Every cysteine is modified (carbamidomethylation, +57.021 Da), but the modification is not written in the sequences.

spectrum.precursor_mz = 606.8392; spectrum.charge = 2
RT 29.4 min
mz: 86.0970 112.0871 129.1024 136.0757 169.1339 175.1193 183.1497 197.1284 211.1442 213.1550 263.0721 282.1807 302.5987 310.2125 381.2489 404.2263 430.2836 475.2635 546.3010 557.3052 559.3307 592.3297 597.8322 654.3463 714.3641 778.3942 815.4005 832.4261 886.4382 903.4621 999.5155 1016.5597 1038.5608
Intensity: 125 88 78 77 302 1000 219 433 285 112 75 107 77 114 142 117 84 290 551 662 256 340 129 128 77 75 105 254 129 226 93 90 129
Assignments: 175.1193 y1+ +R | 430.2836 y3+ +VR | 559.3307 y4+ +E | 832.4261 y7+ +SAD | 903.4621 y8+ +A | 1016.5597 y9+ +L | 557.3052 y10++ +P | 197.1284 b2+ +VP | 310.2125 b3+ +L | 381.2489 b4+ +A | 654.3463 b7+ +SAD | 1038.5608 b10+ +EVR | 815.4005 y7-NH3+ | 886.4382 y8-NH3+ | 999.5155 y9-NH3+ | 169.1339 a2+ | 597.8322 precursor-H2O++ | 183.1497 internal-PL-CO | 211.1442 internal-PL | 282.1807 internal-PLA | 86.0970 immonium L/I | 112.0871 immonium R-NH3
Match: VPLASADEVRR
Match probability: 0.99
Monoisotopic mass: 1211.6622 Da
Explained intensity: 73%
Cleavages seen: 7 of 10
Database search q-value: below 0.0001
Neutral mass: 1211.664 Da
Order not fixed by the main ion series: S5-D7, V9-R10

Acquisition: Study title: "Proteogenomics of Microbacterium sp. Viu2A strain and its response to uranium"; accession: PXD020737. The sample was obtained from Microbacterium sp. Recorded for this sample: strain: Viu2A. Enzymatic digestion was performed using trypsin. Data acquired on Q Exactive HF.